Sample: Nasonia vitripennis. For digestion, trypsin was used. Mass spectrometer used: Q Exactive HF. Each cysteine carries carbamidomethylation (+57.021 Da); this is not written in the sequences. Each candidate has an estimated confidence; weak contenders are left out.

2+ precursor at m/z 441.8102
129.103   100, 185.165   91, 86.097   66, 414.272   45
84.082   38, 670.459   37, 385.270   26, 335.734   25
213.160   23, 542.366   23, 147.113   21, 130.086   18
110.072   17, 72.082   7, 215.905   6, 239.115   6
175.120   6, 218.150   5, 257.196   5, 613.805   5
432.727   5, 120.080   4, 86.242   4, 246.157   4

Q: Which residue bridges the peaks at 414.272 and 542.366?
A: The residue matching the gap of 128.094 is lysine (K), residue mass 128.095.

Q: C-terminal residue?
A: K (lysine).

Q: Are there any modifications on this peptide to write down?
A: No, none.

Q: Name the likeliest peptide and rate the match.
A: {"IVKKPVAK": "near certain"}

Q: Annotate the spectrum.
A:
72.082	immonium V
84.082	immonium K-NH3
86.097	immonium L/I
129.103	y1-H2O
130.086	y1-NH3
147.113	y1
185.165	a2
213.160	b2
218.150	y2
257.196	int. KK
335.734	y6++
385.270	y7++
414.272	y4
542.366	y5
670.459	y6

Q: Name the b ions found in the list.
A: b2.

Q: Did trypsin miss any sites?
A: Total missed: 1 (after K3).